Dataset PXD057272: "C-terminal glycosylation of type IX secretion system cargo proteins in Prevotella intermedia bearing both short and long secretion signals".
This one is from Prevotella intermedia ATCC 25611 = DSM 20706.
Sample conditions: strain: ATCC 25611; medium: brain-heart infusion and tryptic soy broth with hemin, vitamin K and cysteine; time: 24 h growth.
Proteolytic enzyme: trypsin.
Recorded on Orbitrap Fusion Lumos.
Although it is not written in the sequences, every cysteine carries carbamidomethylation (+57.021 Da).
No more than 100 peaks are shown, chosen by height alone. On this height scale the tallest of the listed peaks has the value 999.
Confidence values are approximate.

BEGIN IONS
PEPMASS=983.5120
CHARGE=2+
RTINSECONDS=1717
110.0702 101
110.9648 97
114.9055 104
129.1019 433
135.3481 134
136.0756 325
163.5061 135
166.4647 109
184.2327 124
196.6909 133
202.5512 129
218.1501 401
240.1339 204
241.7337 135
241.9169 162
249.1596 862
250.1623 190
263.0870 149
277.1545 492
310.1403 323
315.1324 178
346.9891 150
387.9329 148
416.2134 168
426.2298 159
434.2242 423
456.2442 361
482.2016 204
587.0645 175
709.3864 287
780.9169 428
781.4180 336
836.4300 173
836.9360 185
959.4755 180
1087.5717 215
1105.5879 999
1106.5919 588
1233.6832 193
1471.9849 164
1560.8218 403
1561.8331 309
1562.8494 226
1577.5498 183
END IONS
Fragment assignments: y1-H2O at 129.1019 | imm(Y) at 136.0756 | y2 at 218.1501 | a2 at 249.1596 | a2 iso1 at 250.1623 | b2 at 277.1545 | y4-H2O at 416.2134 | y4 at 434.2242 | int. PTEK at 456.2442 | y6 at 709.3864 | y14++ at 780.9169 | y14++ iso1 at 781.4180 | y15-H2O++ at 836.4300 | y15-H2O++ iso1 at 836.9360 | y10-H2O at 1087.5717 | y10 at 1105.5879 | y10 iso1 at 1106.5919 | y11 at 1233.6832 | y14 at 1560.8218 | y14 iso1 at 1561.8331 | y14 iso2 at 1562.8494
Sequence: YLEPTEKPVAEFKTDAK (good, 90%)
PTMs: none
Error: -0.0 ppm
Bonds covered: 7 of 16
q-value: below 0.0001
Measured neutral mass: 1965.009 Da
Residues the ladder does not order: Y1-L2, P4-E6, P8-E11, F12-K13, T14-D15, A16-K17